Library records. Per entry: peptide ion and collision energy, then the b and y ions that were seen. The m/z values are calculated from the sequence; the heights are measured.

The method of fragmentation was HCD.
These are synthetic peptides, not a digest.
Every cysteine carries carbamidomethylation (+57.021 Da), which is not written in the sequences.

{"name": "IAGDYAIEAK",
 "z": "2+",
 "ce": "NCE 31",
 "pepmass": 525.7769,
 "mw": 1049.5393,
 "peak_list": [[147.113,0.03,"y1"],[185.128,0.41,"b2"],[218.150,0.09,"y2"],[242.150,0.03,"b3"],[347.193,0.14,"y3"],[347.692,0.01,"y6²⁺"],[357.177,0.04,"b4"],[460.277,0.10,"y4"],[469.235,0.01,"y9²⁺"],[520.240,0.05,"b5"],[531.314,0.12,"y5"],[591.277,0.05,"b6"],[694.377,0.20,"y6"],[704.361,0.01,"b7"],[809.404,0.07,"y7"],[833.404,0.01,"b8"],[866.425,1.00,"y8"],[937.463,0.78,"y9"]]}

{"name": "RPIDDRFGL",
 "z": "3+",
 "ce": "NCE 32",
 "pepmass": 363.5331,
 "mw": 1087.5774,
 "peak_list": [[132.102,1.00,"y1"],[189.123,0.11,"y2"],[254.161,0.84,"b2"],[367.245,0.28,"b3"],[377.204,0.61,"b6²⁺"],[450.738,0.11,"b7²⁺"],[479.249,0.13,"b8²⁺"],[482.272,0.20,"b4"],[492.293,0.15,"y4"],[597.299,0.19,"b5"],[607.320,0.36,"y5"],[722.347,0.28,"y6"]]}

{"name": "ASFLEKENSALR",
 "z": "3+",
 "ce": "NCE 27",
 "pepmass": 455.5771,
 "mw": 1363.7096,
 "peak_list": [[159.076,0.19,"b2"],[175.119,0.05,"y1"],[223.640,0.01,"y4²⁺"],[280.661,0.01,"y5²⁺"],[288.203,0.05,"y2"],[306.145,0.04,"b3"],[359.240,0.07,"y3"],[409.230,0.26,"y7²⁺"],[419.229,0.01,"b4"],[446.272,0.08,"y4"],[473.751,0.45,"y8²⁺"],[530.293,0.93,"y9²⁺"],[548.271,0.01,"b5"],[560.315,0.13,"y5"],[595.806,0.04,"b11²⁺"],[603.828,1.00,"y10²⁺"],[647.344,0.39,"y11²⁺"],[689.358,0.22,"y6"],[805.409,0.01,"b7"],[817.453,0.12,"y7"],[919.452,0.01,"b8"],[946.495,0.11,"y8"],[1059.579,0.01,"y9"]]}

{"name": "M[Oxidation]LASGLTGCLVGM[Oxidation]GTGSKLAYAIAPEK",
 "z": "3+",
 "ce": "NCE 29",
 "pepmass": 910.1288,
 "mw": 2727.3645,
 "peak_list": [[147.113,0.10,"y1"],[187.108,0.05,"y3²⁺"],[261.127,1.00,"b2"],[276.155,0.06,"y2"],[332.164,0.69,"b3"],[373.208,0.97,"y3"],[419.196,0.10,"b4"],[444.245,0.38,"y4"],[476.217,0.10,"b5"],[557.329,0.09,"y5"],[589.301,0.11,"b6"],[628.366,0.12,"y6"],[690.349,0.06,"b7"],[791.430,0.10,"y7"],[805.416,0.27,"y16²⁺"],[854.951,0.14,"y17²⁺"],[862.467,0.09,"y8"],[975.551,0.06,"y9"],[991.508,0.11,"y19²⁺"],[1020.019,0.25,"y20²⁺"],[1070.542,0.39,"y21²⁺"],[1127.084,0.08,"y22²⁺"],[1155.595,0.22,"y23²⁺"],[1199.111,0.56,"y24²⁺"],[1234.630,0.36,"y25²⁺"],[1247.699,0.07,"y12"],[1405.769,0.10,"y14"],[1609.825,0.12,"y16"]]}

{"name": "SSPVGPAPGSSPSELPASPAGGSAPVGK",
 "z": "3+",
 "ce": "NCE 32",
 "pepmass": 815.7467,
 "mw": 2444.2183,
 "peak_list": [[147.113,0.14,"y1"],[175.071,0.04,"b2"],[204.134,0.19,"y2"],[272.124,0.08,"b3"],[303.203,0.03,"y3"],[371.193,0.08,"b4"],[400.255,0.56,"y4"],[420.732,0.37,"y10²⁺"],[428.214,0.09,"b5"],[464.248,0.20,"y11²⁺"],[471.293,0.12,"y5"],[525.267,0.04,"b6"],[548.293,0.40,"y13²⁺"],[558.325,0.05,"y6"],[596.304,0.23,"b7"],[604.835,0.04,"y14²⁺"],[615.346,0.11,"y7"],[672.367,0.40,"y8"],[743.405,0.22,"y9"],[750.378,0.14,"b9"],[761.399,0.04,"y17²⁺"],[837.410,0.09,"b10"],[840.457,0.99,"y10"],[924.442,0.20,"b11"],[925.468,0.22,"y21²⁺"],[927.489,0.37,"y11"],[998.527,0.15,"y12"],[1009.513,0.04,"y23²⁺"],[1021.495,0.04,"b12"],[1095.579,1.00,"y13"],[1108.527,0.04,"b13"],[1237.570,0.21,"b14"],[1350.654,0.17,"b15"]]}